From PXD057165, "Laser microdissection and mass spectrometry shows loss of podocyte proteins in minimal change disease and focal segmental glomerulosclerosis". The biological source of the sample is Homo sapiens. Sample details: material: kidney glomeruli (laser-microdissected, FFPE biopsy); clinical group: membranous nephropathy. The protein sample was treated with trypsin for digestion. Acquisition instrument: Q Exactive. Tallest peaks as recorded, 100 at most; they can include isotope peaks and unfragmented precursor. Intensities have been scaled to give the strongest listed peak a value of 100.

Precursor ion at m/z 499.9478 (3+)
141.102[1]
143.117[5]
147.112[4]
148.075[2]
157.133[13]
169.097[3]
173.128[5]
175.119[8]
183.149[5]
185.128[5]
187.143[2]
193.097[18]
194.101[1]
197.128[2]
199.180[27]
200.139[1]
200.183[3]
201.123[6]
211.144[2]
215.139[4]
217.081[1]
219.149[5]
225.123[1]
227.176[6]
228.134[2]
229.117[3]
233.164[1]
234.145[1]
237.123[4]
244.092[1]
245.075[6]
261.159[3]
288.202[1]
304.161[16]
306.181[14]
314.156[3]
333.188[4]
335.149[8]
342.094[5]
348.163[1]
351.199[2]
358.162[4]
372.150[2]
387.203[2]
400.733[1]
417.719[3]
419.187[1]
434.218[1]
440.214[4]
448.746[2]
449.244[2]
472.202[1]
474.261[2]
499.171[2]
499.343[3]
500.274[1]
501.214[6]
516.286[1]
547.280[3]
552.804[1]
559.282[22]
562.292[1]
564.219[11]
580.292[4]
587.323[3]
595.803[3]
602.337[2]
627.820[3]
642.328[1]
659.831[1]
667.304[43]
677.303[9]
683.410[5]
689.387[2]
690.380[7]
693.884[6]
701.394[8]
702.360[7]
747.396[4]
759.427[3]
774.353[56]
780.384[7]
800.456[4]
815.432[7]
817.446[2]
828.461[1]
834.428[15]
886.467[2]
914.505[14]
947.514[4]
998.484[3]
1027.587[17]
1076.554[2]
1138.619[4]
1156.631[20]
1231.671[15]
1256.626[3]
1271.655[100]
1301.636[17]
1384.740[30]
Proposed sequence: IIDELNVK(me)PEGTR (90%)
Mods: methylation on K8
Monoisotopic mass: 1496.8199 Da
Precursor error: +1.1 ppm
Bond coverage: 10 of 12
From protein: Collagen alpha-3(VI) chain (COL6A3, P12111)
Residues: 862-874
Stretches of unproven order: P9-E10, G11-T12
Explained peaks:
1271.66 y11
1384.74 y12
199.18 a2
559.28 y5
1156.63 y10
1027.59 y9
914.51 y8
175.12 y1
701.39 y6
227.18 b2
358.16 int IDE
800.46 y7
1138.62 y10-H2O
333.19 y3
200.18 a2 isotope
627.82 y11-NH3 2+
351.20 y6 2+
449.24 y8-NH3 2+
448.75 y8-H2O 2+
472.20 int DELN
400.73 y7 2+